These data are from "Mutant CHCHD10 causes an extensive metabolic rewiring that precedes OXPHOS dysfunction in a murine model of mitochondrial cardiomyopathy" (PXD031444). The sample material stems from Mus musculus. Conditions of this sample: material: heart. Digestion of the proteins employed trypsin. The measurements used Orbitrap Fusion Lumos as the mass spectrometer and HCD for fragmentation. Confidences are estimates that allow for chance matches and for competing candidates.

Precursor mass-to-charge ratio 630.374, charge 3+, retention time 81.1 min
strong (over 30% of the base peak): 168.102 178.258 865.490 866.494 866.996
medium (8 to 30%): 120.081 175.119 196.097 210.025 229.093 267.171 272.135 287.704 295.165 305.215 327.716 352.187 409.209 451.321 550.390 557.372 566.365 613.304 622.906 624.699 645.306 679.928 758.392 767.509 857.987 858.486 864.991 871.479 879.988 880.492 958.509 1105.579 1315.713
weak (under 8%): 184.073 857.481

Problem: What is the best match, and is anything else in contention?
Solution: (+304.21)-LRPLFSLLNQNNR 0.99

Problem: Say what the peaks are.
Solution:
ion	m/z
imm(F)	120.081
y1	175.119
y2-NH3	272.135
b2^2	287.704
cleaved tag	305.215
b3-NH3^2	327.716
b2-NH3	557.372
b7^2	566.365
b8^2	622.906
precursor-NH3^3	624.699
y5	645.306
b9^2	679.928
y6	758.392
b4-NH3	767.509
y7	871.479
y8	958.509
y9	1105.579
y11	1315.713

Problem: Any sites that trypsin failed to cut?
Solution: No missed sites.

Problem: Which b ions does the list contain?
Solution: b2, b7, b8 and b9.

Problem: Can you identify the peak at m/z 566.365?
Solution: The peak at m/z 566.365 is b7^2: the first 7 residues (LRPLFSL), charge 2+.